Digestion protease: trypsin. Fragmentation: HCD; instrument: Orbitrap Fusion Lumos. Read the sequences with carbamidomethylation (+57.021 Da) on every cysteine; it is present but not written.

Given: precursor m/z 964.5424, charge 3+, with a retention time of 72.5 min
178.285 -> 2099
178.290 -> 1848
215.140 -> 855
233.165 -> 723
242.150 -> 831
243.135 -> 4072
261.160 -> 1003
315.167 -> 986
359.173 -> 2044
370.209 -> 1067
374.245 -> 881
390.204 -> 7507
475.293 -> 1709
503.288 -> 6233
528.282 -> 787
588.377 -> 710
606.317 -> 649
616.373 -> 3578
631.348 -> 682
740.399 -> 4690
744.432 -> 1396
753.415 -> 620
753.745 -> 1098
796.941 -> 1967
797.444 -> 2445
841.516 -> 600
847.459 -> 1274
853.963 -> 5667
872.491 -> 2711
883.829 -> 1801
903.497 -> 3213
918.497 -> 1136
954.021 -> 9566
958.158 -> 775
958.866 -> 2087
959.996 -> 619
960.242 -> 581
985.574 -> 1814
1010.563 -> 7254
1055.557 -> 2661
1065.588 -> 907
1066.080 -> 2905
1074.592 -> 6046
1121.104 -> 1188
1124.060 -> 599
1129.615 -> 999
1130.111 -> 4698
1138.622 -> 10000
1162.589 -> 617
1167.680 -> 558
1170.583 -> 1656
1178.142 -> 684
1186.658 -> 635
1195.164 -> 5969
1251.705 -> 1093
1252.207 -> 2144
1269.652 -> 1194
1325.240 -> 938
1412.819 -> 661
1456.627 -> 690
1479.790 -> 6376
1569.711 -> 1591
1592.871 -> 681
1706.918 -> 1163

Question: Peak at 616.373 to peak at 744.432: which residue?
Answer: Observed 128.059, residue mass 128.059, matched to glutamine (Q).

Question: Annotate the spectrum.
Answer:
ion	m/z
a(2)	215.140
int(FL-CO)	233.165
int(IQ)	242.150
b(2)	243.135
int(FL)	261.160
int(TVN)	315.167
int(IQQ)	370.209
int(FLI)	374.245
b(3)	390.204
a(4)	475.293
b(4)	503.288
y(9)++	528.282
a(5)	588.377
y(4)	606.317
b(5)	616.373
y(13)++	740.399
b(6)	744.432
y(14)++	796.941
y(14)++ isotope	797.444
y(7)	847.459
y(15)++	853.963
b(7)	872.491
y(23)+++	883.829
y(16)++	903.497
y(8)	918.497
y(17)++	954.021
p-NH3+++	958.866
b(8)	985.574
y(18)++	1010.563
y(9)	1055.557
y(19)-H2O++	1065.588
y(19)-NH3++	1066.080
y(19)++	1074.592
y(20)-H2O++	1129.615
y(20)-NH3++	1130.111
y(20)++	1138.622
b(10)-H2O	1167.680
y(10)	1170.583
y(21)-NH3++	1186.658
y(21)++	1195.164
y(22)++	1251.705
y(22)++ isotope	1252.207
y(11)	1269.652
y(23)++	1325.240
b(12)	1412.819
y(13)	1479.790
y(14)	1592.871
y(15)	1706.918

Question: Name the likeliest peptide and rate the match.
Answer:
1. IEFLIQQLTVNLPIVDHAGALHFFR | 99%